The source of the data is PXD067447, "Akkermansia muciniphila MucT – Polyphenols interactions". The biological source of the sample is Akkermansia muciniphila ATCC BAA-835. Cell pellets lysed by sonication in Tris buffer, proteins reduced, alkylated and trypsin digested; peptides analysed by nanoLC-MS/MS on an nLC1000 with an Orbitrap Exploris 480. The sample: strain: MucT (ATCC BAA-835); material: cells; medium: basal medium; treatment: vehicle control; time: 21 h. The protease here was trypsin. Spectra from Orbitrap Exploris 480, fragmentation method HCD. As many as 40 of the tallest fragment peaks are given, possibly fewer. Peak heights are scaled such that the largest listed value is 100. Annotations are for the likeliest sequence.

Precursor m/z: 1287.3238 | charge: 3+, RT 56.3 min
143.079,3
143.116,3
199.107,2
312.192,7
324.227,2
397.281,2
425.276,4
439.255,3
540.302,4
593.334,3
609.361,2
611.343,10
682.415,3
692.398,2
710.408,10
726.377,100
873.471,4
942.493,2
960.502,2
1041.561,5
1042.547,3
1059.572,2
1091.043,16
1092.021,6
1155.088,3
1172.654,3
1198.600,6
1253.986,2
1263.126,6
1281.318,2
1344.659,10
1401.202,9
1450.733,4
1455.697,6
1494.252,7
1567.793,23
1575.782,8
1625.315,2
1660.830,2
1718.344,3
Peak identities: 726.38 (y6); 1091.04 (y19++); 1155.09 (y20++ +K); 1198.60 (y21++ +S); 1263.13 (y22++ +E); 1344.66 (y23++ +Y); 1401.20 (y24++ +L); 1450.73 (y25++ +V); 1494.25 (y26++ +S); 1575.78 (y27++ +Y); 1625.32 (y28++ +V); 1660.83 (y29++ +A); 1718.34 (y30++ +D); 199.11 (b2 +TP); 312.19 (b3 +L); 425.28 (b4 +I); 540.30 (b5 +D); 611.34 (b6 +A); 710.41 (b7 +V); 873.47 (b8 +Y); 960.50 (b9 +S); 1059.57 (b10 +V); 1172.65 (b11 +L); 1567.79 (b28++); 593.33 (b6-H2O); 692.40 (b7-H2O); 942.49 (b9-H2O); 1041.56 (b10-H2O); 397.28 (a4); 682.42 (a7); 1281.32 (parent-H2O+++); 324.23 (internal PLI); 439.26 (internal PLID); 609.36 (internal PLIDAV)
ID: TPLIDAVYSVLYESKPPMEALAELMTRDPRPELD (confidence 90%)
Monoisotopic mass: 3858.9424 Da
Share of listed intensity explained: 92%
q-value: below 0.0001
From protein: Glycerol-3-phosphate dehydrogenase [NAD(P)+] (gpsA, B2UQ94)
Residues: 303-336